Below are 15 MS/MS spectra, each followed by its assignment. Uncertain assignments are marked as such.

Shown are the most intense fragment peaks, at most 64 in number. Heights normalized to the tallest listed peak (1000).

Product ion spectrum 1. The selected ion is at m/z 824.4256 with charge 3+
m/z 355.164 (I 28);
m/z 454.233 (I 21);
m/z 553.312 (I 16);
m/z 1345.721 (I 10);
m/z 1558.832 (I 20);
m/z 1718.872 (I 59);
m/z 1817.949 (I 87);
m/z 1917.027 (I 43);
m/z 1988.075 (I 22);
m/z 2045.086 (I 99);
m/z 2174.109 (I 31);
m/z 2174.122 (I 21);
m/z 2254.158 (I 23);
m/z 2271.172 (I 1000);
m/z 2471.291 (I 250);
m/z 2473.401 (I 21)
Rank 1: SIPEGAVVC(+57.02)NVEHHVGDRGVLAR
Reliability: 90%
Peak labels:
355.16 → PEGA internal
454.23 → PEGAV internal
1345.72 → y12
1558.83 → y14
1718.87 → y15
1817.95 → y16
1917.03 → y17
1988.08 → y18
2045.09 → y19
2174.11 → y20
2254.16 → y21-17
2271.17 → y21
2471.29 → precursor

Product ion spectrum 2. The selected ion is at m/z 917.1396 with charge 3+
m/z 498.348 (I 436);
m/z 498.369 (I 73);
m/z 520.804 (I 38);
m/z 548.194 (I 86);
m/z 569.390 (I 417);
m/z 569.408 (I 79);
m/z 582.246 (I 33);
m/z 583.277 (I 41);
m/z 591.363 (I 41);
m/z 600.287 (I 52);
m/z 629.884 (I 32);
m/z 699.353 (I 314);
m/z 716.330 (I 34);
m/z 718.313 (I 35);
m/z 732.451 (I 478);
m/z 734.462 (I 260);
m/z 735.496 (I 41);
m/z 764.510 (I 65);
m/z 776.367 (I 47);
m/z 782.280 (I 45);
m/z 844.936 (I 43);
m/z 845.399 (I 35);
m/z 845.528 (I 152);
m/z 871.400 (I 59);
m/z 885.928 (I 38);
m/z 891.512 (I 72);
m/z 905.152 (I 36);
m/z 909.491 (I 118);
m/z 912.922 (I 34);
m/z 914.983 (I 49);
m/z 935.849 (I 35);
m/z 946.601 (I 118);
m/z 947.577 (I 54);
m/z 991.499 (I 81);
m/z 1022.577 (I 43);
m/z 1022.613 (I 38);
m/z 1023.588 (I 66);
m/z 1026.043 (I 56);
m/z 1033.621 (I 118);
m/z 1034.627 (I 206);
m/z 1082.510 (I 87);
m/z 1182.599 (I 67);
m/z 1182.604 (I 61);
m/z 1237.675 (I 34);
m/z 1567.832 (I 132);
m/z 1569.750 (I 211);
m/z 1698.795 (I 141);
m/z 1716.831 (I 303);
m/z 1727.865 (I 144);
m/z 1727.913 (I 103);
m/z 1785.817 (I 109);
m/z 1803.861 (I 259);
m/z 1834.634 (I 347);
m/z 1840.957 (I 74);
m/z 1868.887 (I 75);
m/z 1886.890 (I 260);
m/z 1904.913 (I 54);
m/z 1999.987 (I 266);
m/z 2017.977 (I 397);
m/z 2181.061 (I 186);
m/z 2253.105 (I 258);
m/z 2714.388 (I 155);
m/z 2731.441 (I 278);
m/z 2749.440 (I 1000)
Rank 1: EENARVPIIC(+57.02)TGNDFSTLYAPLIR
Reliability: 90%
Peak labels:
498.35 → y4
569.39 → y5
600.29 → b5
699.35 → b6
732.45 → y6
776.37 → b14-18^2+
845.53 → y7
909.49 → b8
1022.58 → b9
1026.04 → y18^2+
1033.62 → y9
1082.51 → b19-17^2+
1182.60 → b10
1237.68 → y22-17^2+
1567.83 → y14
1569.75 → b14
1698.80 → b15-18
1716.83 → b15
1727.87 → y15
1803.86 → b16
1840.96 → y16
1886.89 → b17-18
1904.91 → b17
1999.99 → b18-18
2017.98 → b18
2181.06 → b19
2749.44 → precursor

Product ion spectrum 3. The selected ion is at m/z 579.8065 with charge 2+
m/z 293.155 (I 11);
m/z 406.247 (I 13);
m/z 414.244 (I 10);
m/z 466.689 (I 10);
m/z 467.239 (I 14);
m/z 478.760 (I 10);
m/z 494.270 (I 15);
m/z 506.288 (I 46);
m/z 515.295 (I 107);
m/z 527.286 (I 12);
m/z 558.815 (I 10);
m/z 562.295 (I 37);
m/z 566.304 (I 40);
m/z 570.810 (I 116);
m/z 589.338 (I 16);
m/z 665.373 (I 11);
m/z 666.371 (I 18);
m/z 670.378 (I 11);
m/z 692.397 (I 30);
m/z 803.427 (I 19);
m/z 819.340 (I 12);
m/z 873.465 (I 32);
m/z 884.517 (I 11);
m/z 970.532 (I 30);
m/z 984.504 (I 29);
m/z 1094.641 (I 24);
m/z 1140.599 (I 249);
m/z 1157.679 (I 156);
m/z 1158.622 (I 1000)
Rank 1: ERAHVVYER
Reliability: 90%
Peak labels:
467.24 → y3
506.29 → y8-18^2+
515.30 → y8^2+
566.30 → y4
570.81 → precursor-18^2+
665.37 → y5
692.40 → b6
873.47 → y7
984.50 → b8
1158.62 → precursor

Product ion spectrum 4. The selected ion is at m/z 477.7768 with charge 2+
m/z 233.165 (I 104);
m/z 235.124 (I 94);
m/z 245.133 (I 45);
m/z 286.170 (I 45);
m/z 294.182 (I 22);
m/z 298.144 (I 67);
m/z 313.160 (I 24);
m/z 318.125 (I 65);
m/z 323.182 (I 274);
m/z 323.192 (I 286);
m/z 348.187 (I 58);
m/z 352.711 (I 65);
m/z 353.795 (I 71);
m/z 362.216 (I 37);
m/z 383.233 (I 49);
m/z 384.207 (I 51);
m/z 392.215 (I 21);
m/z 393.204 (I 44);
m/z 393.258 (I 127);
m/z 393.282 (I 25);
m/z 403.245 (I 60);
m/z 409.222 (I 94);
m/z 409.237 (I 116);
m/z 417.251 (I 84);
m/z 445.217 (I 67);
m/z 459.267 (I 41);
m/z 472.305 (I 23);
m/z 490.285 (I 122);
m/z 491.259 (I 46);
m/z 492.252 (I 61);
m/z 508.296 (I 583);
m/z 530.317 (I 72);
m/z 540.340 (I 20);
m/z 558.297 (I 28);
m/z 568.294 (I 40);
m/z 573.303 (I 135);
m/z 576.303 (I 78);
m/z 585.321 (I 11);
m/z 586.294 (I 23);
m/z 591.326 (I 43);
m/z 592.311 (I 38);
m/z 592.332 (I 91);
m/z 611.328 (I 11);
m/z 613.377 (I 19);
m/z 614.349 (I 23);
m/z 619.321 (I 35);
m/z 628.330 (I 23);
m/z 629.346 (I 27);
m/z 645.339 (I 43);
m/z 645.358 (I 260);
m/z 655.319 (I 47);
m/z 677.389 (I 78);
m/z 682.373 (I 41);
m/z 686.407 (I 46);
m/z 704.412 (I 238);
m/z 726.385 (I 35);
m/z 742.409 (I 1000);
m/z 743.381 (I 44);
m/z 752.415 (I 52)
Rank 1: VLPHVFSR
Reliability: 95%
Peak labels:
323.18 → y5^2+
384.21 → HVF internal
409.22 → y3
490.29 → y4-18
491.26 → y4-17
508.30 → y4
568.29 → PHVFS internal
628.33 → y5-17
645.36 → y5
742.41 → y6

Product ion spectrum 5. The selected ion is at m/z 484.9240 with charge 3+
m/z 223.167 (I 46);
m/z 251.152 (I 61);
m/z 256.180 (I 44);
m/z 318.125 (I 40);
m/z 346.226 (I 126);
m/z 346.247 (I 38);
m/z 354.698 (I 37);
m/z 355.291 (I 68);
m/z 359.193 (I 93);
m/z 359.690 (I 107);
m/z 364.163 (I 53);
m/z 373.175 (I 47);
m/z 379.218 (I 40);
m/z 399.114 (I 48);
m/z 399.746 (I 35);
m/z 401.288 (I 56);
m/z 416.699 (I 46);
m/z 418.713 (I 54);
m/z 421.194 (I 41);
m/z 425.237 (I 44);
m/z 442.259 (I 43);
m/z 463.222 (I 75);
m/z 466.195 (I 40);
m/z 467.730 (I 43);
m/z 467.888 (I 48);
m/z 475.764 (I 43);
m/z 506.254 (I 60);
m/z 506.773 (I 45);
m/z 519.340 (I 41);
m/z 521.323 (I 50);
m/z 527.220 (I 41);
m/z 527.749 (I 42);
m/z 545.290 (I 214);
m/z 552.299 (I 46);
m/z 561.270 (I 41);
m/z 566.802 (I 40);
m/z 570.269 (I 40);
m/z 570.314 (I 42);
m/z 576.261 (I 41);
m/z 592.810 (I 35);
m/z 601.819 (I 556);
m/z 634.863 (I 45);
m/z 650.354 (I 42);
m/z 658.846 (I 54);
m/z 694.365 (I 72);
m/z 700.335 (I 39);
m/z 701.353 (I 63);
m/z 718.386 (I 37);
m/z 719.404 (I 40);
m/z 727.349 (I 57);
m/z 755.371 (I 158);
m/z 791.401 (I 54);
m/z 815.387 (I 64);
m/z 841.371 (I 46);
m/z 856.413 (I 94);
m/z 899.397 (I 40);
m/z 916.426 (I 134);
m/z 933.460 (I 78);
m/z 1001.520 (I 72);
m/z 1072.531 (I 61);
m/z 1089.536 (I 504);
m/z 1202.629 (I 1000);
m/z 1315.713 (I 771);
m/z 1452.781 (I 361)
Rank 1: HLLGVTDEERQR
Reliability: 90%
Peak labels:
251.15 → b2
346.23 → b3-18
359.19 → y5^2+
373.18 → GVTD internal
416.70 → y6^2+
442.26 → y3-17
566.80 → b10-18^2+
570.31 → y4-18
592.81 → y10-18^2+
601.82 → y10^2+
700.34 → y5-17
718.39 → b7-18
815.39 → y6-17
916.43 → y7-17
933.46 → y7
1072.53 → y9-17
1089.54 → y9
1202.63 → y10
1315.71 → y11
1452.78 → precursor

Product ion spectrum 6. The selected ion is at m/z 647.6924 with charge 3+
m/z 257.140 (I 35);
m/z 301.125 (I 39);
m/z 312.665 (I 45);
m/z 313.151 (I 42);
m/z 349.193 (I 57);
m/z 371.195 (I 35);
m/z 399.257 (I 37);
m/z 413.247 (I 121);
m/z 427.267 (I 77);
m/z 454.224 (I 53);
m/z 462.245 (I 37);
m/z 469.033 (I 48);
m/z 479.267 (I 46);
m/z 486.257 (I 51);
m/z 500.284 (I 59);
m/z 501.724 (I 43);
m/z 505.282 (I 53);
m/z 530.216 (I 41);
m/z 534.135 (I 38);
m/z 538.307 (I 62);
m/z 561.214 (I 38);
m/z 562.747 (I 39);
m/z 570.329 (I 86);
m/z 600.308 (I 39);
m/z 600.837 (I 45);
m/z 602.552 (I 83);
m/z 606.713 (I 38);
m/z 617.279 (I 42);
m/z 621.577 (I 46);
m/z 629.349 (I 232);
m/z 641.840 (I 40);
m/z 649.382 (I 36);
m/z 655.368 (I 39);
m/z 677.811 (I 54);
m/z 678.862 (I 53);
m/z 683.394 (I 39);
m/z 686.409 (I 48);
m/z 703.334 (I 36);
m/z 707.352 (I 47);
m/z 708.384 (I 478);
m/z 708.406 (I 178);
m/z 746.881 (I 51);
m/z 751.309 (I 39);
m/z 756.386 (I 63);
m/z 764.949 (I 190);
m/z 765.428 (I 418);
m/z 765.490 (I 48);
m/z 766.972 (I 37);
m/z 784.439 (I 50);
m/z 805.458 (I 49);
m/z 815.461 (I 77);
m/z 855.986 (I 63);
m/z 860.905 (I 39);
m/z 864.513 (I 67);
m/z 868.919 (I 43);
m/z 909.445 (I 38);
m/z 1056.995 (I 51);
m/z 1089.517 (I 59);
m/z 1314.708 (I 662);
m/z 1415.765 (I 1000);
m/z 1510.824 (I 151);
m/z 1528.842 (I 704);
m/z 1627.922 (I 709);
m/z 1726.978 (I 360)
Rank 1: DVVVLTGGPNYPVELGRR
Reliability: 90%
Peak labels:
413.25 → b4
600.84 → y10^2+
629.35 → y11^2+
708.38 → y13^2+
805.46 → y15-18^2+
1314.71 → y12
1415.77 → y13
1510.82 → y14-18
1528.84 → y14
1627.92 → y15
1726.98 → y16

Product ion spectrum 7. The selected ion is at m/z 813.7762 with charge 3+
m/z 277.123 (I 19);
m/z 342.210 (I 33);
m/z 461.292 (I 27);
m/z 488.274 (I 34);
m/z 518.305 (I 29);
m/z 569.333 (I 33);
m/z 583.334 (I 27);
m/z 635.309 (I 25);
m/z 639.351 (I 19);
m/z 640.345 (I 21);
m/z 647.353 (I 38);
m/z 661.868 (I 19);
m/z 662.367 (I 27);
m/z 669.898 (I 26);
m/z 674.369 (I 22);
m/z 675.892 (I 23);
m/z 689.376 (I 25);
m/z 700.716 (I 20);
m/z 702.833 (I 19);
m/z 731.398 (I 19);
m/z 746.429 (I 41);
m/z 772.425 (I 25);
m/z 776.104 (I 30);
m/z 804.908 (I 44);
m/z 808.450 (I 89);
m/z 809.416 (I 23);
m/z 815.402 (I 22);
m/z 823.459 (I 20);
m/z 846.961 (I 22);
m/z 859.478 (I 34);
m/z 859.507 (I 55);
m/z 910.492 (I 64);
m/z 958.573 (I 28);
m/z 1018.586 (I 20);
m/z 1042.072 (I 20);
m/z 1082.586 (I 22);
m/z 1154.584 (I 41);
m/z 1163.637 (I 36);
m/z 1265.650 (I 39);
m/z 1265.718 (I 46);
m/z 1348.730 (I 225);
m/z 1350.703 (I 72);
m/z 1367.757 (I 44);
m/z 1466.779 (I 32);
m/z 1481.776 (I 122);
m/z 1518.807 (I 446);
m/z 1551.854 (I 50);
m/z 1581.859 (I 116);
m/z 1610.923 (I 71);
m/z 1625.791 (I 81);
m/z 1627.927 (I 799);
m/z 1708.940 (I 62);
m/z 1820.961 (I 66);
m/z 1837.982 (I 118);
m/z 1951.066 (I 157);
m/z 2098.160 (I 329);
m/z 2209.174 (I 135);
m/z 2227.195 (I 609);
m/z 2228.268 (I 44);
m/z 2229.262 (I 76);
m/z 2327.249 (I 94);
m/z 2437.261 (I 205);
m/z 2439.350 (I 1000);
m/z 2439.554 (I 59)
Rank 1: LVEFLEKPHATTDVLVNEKEK
Reliability: 90%
Peak labels:
342.21 → b3
518.31 → FLEK internal
647.35 → y5
731.40 → b6
859.48 → b7
910.49 → y16-18^2+
958.57 → y8
1082.59 → b19^2+
1163.64 → y20^2+
1265.72 → b11
1348.73 → b12-18
1466.78 → y13-17
1481.78 → b13
1708.94 → y15
1820.96 → y16-17
1837.98 → y16
1951.07 → y17
2098.16 → y18
2209.17 → y19-18
2227.20 → y19
2439.35 → precursor

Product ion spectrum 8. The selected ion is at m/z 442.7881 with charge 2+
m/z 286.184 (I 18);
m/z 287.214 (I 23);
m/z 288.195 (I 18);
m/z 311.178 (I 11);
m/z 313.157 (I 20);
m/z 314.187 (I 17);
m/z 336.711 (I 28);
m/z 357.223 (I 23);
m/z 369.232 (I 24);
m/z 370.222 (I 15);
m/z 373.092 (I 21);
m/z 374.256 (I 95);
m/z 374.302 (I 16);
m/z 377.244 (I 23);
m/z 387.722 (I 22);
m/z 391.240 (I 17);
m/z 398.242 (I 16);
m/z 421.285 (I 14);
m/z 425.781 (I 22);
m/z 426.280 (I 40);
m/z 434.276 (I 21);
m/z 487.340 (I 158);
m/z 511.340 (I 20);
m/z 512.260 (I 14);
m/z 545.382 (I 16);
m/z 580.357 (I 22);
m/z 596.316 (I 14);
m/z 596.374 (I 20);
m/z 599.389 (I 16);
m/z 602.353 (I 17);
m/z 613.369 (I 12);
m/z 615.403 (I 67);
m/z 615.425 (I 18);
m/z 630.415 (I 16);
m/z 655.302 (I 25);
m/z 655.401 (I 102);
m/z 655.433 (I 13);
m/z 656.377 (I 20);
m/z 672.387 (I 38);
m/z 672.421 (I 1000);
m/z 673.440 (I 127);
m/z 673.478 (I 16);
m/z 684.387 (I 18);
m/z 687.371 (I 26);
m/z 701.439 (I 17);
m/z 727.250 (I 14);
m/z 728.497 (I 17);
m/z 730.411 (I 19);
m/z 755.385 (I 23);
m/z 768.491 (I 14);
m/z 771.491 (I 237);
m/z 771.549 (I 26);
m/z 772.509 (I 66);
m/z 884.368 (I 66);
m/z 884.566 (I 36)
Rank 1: LVGQIAKR
Reliability: 99%
Peak labels:
286.18 → y2-17
336.71 → y6^2+
357.22 → y3-17
374.26 → y3
398.24 → b4
434.28 → precursor-17^2+
487.34 → y4
615.40 → y5
655.40 → y6-17
672.42 → y6
771.49 → y7

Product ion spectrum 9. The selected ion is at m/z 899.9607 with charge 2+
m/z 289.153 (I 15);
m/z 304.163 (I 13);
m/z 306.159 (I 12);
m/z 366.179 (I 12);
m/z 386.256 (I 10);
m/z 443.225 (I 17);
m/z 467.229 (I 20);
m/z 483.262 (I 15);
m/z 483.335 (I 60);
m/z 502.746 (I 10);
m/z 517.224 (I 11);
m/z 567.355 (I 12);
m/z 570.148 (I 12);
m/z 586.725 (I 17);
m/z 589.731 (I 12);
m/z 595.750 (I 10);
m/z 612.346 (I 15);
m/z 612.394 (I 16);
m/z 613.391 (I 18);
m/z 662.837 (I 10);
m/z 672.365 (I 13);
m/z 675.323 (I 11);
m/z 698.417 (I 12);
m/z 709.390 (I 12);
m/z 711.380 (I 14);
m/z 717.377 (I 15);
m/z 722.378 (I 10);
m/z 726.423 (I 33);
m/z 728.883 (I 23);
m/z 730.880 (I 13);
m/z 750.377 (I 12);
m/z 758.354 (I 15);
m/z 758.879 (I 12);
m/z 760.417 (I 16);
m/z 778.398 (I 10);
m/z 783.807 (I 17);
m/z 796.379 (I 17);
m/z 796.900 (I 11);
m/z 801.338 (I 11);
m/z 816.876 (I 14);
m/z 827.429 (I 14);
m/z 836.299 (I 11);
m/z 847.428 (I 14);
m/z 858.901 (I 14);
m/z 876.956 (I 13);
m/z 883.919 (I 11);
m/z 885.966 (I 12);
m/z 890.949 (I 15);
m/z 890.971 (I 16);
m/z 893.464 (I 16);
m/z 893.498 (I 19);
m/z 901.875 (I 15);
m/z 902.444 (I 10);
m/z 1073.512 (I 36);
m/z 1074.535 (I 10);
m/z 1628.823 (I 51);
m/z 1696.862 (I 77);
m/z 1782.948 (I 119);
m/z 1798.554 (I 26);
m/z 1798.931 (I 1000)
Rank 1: GIIKAENPAETAHEYR
Reliability: 90%
Peak labels:
467.23 → y3
483.34 → b5
675.32 → y5
709.39 → b7-17
722.38 → b14-18^2+
726.42 → b7
890.97 → precursor-18^2+
1073.51 → y9
1628.82 → y14
1798.93 → precursor

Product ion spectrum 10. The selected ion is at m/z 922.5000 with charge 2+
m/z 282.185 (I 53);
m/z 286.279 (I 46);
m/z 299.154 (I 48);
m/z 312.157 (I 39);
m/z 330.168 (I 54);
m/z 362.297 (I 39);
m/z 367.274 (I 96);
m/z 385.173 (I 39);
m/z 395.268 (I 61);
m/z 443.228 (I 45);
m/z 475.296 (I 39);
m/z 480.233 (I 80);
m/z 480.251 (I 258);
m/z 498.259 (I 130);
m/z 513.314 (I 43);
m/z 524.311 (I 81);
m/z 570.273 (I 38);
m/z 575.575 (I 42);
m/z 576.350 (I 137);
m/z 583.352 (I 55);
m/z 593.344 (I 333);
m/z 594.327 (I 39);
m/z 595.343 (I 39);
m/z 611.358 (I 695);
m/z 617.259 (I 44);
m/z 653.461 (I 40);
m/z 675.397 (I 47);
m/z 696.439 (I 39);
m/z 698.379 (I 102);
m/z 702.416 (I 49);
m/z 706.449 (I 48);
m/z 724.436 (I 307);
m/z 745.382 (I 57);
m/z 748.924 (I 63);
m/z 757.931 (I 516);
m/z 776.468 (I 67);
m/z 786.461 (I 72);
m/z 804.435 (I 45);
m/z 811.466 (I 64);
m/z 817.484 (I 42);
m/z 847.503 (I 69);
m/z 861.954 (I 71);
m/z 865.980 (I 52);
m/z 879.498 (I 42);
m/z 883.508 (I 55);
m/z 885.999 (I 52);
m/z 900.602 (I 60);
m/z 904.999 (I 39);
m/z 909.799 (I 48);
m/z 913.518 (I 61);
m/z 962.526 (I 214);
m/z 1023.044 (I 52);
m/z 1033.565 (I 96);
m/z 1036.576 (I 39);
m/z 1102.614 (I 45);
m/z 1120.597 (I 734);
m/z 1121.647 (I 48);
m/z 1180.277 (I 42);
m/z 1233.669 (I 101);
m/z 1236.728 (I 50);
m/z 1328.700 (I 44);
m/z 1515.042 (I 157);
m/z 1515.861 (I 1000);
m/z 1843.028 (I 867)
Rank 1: LSEPALLSADATVTSLGAK
Reliability: 99%
Peak labels:
282.19 → PAL internal
312.16 → b3-18
330.17 → b3
385.17 → SEPA internal
395.27 → PALL internal
475.30 → y5
480.25 → b5-18
498.26 → b5
576.35 → y6
583.35 → a6
593.34 → b6-18
611.36 → b6
675.40 → y7
696.44 → a7
724.44 → b7
748.92 → y16-18^2+
757.93 → y16^2+
776.47 → y8
811.47 → b8
847.50 → y9
865.98 → y18^2+
913.52 → precursor-18^2+
962.53 → y10
1033.57 → y11
1120.60 → y12
1233.67 → y13

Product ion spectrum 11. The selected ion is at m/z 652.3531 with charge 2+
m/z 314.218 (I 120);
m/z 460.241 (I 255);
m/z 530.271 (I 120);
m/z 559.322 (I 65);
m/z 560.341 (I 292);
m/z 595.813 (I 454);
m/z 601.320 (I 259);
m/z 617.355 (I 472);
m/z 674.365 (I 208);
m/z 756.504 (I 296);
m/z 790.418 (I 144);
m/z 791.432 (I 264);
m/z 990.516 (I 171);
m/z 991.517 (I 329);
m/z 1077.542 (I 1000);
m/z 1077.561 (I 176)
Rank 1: LLSAESSGQKGAR
Reliability: 99%
Peak labels:
460.24 → y9^2+
530.27 → y11-18^2+
559.32 → y5
595.81 → y12^2+
601.32 → b6
790.42 → y8
1077.54 → y11

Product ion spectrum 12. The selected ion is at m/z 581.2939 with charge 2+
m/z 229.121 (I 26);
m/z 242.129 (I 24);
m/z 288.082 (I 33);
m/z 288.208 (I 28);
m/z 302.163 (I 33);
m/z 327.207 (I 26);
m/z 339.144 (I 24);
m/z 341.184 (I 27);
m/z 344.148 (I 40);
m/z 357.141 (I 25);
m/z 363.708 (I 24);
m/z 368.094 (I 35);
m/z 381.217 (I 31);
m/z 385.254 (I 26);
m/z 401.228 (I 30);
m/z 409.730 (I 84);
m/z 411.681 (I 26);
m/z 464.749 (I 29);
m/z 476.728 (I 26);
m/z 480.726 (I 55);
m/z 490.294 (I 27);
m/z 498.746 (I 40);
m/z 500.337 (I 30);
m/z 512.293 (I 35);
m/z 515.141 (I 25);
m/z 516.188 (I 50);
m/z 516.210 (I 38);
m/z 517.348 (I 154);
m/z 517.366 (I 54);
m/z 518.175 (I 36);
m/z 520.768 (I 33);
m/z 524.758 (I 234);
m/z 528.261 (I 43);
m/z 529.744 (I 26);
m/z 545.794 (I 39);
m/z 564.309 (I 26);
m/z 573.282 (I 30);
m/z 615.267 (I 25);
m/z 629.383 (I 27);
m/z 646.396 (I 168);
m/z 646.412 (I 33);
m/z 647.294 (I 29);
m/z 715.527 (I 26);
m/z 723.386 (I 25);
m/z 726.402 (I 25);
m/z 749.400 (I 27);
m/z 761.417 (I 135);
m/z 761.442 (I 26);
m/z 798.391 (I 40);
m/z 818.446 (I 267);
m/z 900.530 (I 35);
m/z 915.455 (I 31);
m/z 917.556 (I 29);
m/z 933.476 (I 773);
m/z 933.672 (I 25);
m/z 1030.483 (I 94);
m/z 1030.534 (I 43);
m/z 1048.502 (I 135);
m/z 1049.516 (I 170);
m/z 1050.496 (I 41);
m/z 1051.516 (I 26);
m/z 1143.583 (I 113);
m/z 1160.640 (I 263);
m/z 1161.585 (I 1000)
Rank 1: LDDGDETKLR
Reliability: 99%
Peak labels:
229.12 → b2
288.21 → y2
344.15 → b3
381.22 → y6^2+
409.73 → y7^2+
516.19 → b5
517.35 → y4
524.76 → y9^2+
646.40 → y5
761.42 → y6
818.45 → y7
915.46 → y8-18
933.48 → y8
1030.48 → y9-18
1048.50 → y9
1161.59 → precursor

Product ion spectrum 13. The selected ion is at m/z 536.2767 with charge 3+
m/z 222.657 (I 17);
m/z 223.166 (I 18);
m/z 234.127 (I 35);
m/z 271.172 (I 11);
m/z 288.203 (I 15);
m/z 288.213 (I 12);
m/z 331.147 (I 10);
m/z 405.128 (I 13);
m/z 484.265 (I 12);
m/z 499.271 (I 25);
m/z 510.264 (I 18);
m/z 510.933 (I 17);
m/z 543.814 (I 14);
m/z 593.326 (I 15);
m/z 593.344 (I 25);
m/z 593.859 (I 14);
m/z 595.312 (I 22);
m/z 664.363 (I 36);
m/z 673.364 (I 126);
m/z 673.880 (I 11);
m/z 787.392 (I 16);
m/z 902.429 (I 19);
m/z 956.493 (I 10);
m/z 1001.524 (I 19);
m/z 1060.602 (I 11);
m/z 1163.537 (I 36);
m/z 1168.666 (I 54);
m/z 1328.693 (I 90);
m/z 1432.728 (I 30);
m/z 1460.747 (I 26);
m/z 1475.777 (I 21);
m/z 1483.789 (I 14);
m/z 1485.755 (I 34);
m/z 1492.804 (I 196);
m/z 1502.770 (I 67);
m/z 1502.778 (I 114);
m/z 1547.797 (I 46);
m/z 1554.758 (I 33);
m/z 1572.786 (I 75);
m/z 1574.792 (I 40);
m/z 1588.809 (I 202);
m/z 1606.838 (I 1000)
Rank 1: NFC(+57.02)VLREEDIRR
Reliability: 90%
Peak labels:
222.66 → y3^2+
234.13 → a2
271.17 → y4-18^2+
405.13 → b3-17
543.81 → y8^2+
593.34 → y9^2+
664.36 → y10-18^2+
673.36 → y10^2+
902.43 → b7-17
956.49 → y7-17
1163.54 → b9
1168.67 → y9-17
1328.69 → y10-17
1432.73 → b11
1475.78 → y11-17
1492.80 → y11
1606.84 → precursor

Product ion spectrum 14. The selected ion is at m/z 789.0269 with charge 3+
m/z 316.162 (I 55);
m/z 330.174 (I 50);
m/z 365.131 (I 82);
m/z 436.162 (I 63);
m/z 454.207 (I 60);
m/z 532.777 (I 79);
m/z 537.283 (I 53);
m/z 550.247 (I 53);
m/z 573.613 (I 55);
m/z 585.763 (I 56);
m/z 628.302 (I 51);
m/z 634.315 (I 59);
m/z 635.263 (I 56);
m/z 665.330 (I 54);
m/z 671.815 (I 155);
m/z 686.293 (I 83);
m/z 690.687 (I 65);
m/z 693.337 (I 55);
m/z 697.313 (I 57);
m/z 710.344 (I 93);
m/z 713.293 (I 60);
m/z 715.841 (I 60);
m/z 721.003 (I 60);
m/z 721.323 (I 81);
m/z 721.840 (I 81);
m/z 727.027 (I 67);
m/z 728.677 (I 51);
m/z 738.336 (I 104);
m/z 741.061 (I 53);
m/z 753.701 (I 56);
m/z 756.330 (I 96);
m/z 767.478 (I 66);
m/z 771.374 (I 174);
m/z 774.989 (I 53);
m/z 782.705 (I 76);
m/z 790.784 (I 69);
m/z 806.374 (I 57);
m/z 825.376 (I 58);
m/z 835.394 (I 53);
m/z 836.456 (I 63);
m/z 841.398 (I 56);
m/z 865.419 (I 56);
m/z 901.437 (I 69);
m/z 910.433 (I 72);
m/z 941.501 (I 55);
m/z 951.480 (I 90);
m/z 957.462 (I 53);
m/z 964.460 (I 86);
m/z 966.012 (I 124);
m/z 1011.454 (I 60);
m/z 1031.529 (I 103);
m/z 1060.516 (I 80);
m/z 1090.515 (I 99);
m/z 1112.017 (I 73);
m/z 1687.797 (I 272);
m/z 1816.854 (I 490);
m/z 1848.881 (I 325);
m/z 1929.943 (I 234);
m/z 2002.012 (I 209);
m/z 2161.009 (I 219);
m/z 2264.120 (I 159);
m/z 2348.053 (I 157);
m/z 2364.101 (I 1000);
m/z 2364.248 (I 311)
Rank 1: FGC(+57.02)ALEFVTNKSQEGSQFC(+57.02)R
Reliability: 99%
Peak labels:
365.13 → b3
436.16 → b4
634.32 → b11^2+
697.31 → y5
721.00 → y18^3+
721.32 → y12^2+
806.37 → b14^2+
825.38 → b7
835.39 → y14-18^2+
1011.45 → y8
1687.80 → y14
1816.85 → y15
1929.94 → y16
2161.01 → y18

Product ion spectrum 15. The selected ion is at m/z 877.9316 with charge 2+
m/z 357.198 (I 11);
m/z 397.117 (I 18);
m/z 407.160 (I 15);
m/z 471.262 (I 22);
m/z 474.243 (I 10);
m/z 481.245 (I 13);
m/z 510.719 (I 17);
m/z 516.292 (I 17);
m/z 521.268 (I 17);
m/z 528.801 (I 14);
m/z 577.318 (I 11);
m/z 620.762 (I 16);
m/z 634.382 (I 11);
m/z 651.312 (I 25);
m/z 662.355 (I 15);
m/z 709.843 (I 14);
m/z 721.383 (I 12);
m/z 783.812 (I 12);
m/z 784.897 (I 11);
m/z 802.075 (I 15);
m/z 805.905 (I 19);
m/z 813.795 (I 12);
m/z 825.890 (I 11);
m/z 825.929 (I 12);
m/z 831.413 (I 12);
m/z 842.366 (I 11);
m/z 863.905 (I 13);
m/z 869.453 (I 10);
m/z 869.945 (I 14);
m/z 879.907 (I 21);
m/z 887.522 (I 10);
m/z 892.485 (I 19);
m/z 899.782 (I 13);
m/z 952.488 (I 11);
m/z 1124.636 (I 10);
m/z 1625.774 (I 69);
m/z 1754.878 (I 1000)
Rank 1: KAGDVC(+57.02)FSEVFPDRK
Reliability: 60%
Peak labels:
471.26 → b5
662.36 → y5

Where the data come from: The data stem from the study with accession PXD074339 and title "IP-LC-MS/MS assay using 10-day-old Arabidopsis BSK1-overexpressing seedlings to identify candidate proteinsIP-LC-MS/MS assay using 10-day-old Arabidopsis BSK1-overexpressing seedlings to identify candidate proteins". This one is from Arabidopsis thaliana. Experimental condition: material: seedlings; time: 10 days; extract: anti-GFP immunoprecipitation. enzyme=trypsin. The fragmentation method was CID, and the measurements were made on timsTOF Pro.